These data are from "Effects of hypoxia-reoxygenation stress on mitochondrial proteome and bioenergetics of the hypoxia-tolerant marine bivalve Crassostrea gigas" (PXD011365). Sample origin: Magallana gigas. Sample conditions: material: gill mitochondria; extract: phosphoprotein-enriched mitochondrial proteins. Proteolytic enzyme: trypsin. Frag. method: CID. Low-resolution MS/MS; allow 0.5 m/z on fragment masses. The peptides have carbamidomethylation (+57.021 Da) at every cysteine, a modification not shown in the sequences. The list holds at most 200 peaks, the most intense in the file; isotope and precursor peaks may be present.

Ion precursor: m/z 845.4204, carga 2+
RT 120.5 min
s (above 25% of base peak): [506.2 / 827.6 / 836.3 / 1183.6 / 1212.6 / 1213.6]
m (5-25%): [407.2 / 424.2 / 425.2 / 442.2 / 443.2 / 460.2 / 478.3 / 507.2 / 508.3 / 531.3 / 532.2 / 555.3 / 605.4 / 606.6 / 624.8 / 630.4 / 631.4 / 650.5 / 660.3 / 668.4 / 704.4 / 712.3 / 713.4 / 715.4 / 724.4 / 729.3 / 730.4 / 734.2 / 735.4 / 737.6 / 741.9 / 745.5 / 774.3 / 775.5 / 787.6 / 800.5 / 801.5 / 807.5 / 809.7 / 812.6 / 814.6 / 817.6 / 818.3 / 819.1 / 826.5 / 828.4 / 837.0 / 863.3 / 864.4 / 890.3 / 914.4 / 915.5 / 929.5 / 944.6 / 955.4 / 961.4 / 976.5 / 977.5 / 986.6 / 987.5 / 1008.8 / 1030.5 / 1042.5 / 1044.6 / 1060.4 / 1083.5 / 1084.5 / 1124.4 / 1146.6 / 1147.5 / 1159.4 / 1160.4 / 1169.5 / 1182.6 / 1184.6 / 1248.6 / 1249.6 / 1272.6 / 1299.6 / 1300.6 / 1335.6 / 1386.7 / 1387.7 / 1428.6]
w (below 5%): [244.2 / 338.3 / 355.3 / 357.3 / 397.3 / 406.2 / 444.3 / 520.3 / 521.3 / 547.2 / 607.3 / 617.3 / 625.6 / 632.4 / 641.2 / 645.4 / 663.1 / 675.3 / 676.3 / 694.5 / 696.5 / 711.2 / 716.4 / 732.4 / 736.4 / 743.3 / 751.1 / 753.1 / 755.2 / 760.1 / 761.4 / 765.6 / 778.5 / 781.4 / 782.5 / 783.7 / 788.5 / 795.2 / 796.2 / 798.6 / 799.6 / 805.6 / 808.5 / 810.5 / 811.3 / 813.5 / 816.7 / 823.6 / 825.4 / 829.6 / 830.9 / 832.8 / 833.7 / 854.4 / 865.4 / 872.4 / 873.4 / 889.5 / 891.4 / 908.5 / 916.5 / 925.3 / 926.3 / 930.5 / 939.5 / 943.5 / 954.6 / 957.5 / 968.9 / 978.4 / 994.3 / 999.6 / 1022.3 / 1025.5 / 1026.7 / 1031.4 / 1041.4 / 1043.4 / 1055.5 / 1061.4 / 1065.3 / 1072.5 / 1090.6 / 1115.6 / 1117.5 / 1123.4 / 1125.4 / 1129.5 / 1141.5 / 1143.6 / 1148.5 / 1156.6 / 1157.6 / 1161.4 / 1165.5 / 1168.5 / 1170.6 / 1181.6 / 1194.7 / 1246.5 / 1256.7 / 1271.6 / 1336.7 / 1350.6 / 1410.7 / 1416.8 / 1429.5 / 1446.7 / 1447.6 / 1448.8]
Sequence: N(+0.98)TSSSPEWAVVSSLPK
ID confidence: 0.98
Could also be: none
Modifications: deamidation on N1; Formula: C74H116N18O27; Theoretical neutral mass: 1688.8257 Da; Mass error: +0.3 ppm; Share of listed intensity explained: 31%; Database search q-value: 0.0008; Precursor neutral mass: 1688.826 Da; Residues whose order the peaks leave open: N1-S3, S13-L14, P15-K16
Fragment assignments:
  244.2 y2
  444.3 y4
  531.3 y5
  630.4 y6
  729.3 y7
  800.5 y8
  986.6 y9
  1115.6 y10
  1212.6 y11
  1299.6 y12
  1386.7 y13
  890.3 b8
  961.4 b9
  1060.4 b10
  1159.4 b11
  1246.5 b12
  1446.7 b14
  782.5 y8-H2O
  460.2 b5-H2O
  1141.5 b11-H2O
  1428.6 b14-H2O
  547.2 a6
  676.3 a7
  836.3 precursor-H2O^2+
  532.2 y5 isotope
  631.4 y6 isotope
  730.4 y7 isotope
  801.5 y8 isotope
  891.4 b8 isotope
  987.5 y9 isotope
  1061.4 b10 isotope
  1160.4 b11 isotope
  1213.6 y11 isotope
  1300.6 y12 isotope
  1387.7 y13 isotope
  1447.6 b14 isotope